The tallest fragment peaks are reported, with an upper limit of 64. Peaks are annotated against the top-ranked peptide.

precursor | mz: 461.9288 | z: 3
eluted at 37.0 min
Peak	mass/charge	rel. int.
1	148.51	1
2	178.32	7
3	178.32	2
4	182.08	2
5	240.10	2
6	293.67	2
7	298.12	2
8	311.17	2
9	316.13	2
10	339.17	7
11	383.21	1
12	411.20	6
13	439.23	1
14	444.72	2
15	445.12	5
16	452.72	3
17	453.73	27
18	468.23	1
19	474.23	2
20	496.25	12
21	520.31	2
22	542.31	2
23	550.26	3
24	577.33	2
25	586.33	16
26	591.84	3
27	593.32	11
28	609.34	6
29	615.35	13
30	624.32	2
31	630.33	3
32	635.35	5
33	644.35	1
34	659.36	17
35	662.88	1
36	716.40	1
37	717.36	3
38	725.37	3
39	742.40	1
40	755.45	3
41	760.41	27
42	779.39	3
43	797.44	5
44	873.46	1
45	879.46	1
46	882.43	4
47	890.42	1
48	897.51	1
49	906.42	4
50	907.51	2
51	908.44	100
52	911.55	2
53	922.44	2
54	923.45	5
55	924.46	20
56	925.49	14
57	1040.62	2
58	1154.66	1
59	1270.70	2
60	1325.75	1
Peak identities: z7 at 755.45, z8 +R at 911.55, z9^2+ +Q at 520.31, z10^2+ +N at 577.33, c4 at 474.23, c5 +R at 630.33, c6 +S at 717.36, c7 +R at 873.46, c9^2+ +LP at 542.31, c10^2+ +V at 591.84, c11^2+ +S at 635.35, z9+H at 1040.62, z10+H at 1154.66
Likeliest peptide: VDNQRSRLPVSL [strong, 90%]
Error: +1.1 ppm
Protein: IgGFc-binding protein (FCGBP, Q9Y6R7)
Protein's organism: Homo sapiens

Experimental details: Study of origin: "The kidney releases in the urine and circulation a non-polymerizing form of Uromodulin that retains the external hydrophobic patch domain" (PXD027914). Origin (species): Homo sapiens. Recorded for this sample: method: Orbitrap Fusion Lumos, chymotrypsin digest, EThcD. The peptides come from proteins digested with chymotrypsin. Fragmented by EThcD.